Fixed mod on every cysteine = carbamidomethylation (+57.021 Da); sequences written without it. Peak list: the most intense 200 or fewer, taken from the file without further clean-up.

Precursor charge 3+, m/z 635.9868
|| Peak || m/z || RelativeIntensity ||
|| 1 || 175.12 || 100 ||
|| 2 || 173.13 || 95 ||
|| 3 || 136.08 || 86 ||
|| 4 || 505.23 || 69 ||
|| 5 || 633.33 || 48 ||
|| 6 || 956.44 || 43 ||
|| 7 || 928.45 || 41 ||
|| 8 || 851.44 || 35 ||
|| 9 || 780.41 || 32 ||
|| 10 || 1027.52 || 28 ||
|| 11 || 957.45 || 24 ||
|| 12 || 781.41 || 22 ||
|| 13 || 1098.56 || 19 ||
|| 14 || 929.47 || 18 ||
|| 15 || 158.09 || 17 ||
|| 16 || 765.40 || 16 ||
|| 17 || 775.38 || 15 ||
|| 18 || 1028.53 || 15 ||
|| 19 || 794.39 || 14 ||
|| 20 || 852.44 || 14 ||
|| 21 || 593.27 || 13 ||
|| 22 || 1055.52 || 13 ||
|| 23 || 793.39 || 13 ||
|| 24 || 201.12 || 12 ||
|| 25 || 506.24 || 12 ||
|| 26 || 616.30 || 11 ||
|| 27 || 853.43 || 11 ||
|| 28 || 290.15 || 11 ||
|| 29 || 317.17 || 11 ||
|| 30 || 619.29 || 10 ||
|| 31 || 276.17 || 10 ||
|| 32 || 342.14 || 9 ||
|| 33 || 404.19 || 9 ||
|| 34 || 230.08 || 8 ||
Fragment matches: Imm-Y (136.08), y1-NH3 (158.09), a2 (173.13), y1 (175.12), b2 (201.12), internal ND (230.08), internal FK (276.17), y2 (290.15), y5^2+ (317.17), y3 (404.19), y4 (505.23), internal SDRF (506.24), y5-NH3 (616.30), y5 (633.33), b7-H2O (775.38), y6 (780.41), y6 13C (781.41), b7 (793.39), y7 (851.44), y7 13C (852.44), y14^2+ (853.43), a8 (928.45), b8 (956.44), b8 13C (957.45), a9 (1027.52), a9 13C (1028.53), b9 (1055.52)
Proposed sequence: SLSDRFSYVAFKTNDR (firm)
PTMs: none
Precursor mass error: +0.3 ppm
Intensity explained: 89%
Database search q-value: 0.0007

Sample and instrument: For digestion, trypsin was used. Tandem mass spectra were obtained by HCD.